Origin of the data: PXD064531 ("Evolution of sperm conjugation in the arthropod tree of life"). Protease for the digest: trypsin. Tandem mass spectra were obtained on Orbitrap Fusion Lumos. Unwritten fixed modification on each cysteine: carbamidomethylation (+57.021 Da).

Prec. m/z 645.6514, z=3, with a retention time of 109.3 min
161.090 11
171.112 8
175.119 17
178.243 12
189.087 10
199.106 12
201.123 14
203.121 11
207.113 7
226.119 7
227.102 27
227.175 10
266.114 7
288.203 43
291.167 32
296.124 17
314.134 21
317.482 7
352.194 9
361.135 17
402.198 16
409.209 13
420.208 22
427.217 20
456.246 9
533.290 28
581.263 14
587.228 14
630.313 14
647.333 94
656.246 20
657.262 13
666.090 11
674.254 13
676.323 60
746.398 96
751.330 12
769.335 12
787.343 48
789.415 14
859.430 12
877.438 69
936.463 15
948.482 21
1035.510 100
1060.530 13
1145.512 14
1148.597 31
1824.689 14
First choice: STGDPESLISAM[Oxidation]VNLE[Methyl]GGK, 0.35; else something unlisted, 0.65
Ion assignments: 161.090: a2, 189.087: b2, 296.124: PES-H2O internal, 314.134: PES internal, 361.135: b4, 427.217: PESL internal, 587.228: b6, 656.246: b7-H2O, 674.254: b7, 769.335: b8-H2O, 787.343: b8, 859.430: y8-H2O, 877.438: y8, 948.482: y9, 1035.510: y10, 1148.597: y11